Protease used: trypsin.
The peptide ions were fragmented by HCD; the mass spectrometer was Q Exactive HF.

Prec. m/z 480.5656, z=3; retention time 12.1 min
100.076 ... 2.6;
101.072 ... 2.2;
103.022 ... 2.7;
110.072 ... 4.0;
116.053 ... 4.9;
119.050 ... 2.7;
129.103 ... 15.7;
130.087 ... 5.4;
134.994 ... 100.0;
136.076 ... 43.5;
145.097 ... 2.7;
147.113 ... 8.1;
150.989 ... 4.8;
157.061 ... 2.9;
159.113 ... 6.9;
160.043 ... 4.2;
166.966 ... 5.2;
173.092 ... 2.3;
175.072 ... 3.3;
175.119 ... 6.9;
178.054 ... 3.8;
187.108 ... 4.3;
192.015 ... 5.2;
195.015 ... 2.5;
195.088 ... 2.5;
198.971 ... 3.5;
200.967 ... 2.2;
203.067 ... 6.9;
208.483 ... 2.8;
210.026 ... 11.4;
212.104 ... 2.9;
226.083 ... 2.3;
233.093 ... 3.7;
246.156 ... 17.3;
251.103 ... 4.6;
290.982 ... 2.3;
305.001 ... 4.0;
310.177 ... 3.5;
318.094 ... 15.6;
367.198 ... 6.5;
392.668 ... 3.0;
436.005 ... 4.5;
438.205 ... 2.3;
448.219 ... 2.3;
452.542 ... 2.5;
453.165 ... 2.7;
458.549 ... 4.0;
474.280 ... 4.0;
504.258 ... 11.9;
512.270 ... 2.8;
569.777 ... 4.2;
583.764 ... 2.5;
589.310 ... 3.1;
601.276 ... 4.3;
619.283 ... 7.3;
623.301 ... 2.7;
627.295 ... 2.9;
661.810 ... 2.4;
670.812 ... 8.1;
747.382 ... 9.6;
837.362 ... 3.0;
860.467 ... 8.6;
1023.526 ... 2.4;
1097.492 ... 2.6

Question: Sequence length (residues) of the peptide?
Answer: It has 12 residues.

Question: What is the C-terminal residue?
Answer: Lysine, K.

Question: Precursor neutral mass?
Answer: 1438.675 Da, calculated as (m/z − 1.00728) × 3.

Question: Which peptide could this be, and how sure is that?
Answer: VSDDYLKDHGYK
Assignment confidence: 99%

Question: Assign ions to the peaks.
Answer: y(1)+ +K 147.113, y(2)+ +Y 310.177, y(3)+ +G 367.198, y(4)+ +H 504.258, y(5)+ +D 619.283, y(6)+ +K 747.382, y(7)+ +L 860.467, y(8)+ +Y 1023.526, y(8)++ 512.270, y(9)++ +D 569.777, y(10)++ +D 627.295, y(11)++ +S 670.812, b(2)+ +VS 187.108, y(1)-H2O+ 129.103, y(1)-NH3+ 130.087, y(5)-H2O+ 601.276, y(11)-H2O++ 661.810, a(2)+ 159.113, internal SDD 318.094, imm(H) 110.072, imm(Y) 136.076

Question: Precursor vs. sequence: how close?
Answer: The theoretical m/z is 480.5649, which gives an error of +1.5 ppm.